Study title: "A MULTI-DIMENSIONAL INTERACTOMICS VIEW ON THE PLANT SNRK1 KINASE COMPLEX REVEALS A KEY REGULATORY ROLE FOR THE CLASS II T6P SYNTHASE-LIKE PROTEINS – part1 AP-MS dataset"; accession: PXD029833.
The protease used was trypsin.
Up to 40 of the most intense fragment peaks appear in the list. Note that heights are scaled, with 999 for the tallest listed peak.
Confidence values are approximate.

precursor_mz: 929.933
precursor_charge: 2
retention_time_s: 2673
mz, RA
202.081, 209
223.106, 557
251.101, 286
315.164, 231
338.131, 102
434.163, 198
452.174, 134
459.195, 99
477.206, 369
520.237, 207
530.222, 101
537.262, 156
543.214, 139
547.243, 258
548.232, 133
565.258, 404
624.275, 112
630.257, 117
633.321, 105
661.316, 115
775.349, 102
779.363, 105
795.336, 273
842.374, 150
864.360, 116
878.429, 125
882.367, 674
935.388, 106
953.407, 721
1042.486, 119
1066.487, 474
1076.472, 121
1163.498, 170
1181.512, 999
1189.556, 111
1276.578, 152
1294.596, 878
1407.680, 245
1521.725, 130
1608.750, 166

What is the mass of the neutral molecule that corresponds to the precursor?
1857.851 Da; that is (m/z − 1.00728) times 2.

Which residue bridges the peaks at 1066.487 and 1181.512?
The peaks are 115.025 apart, matching aspartate (D) with residue mass 115.027.

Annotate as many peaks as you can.
477.206 → y4
624.275 → y5 +F
795.336 → y7 +GN
882.367 → y8 +S
953.407 → y9 +A
1066.487 → y10 +L
1181.512 → y11 +D
1294.596 → y12 +L
1407.680 → y13 +L
1521.725 → y14 +N
1608.750 → y15 +S
251.101 → b2 +SY
338.131 → b3 +S
452.174 → b4 +N
565.258 → b5 +L
459.195 → y4-H2O
864.360 → y8-H2O
935.388 → y9-H2O
1163.498 → y11-H2O
1276.578 → y12-H2O
434.163 → b4-H2O
547.243 → b5-H2O
548.232 → b5-NH3
661.316 → b6-NH3
775.349 → b7-H2O
223.106 → a2
537.262 → a5
202.081 → SN internal
315.164 → SNL internal

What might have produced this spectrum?
SYSNLLDLASGNFHSFS - 0.99

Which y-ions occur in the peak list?
y4, y5, y7, y8, y9, y10, y11, y12, y13, y14 and y15.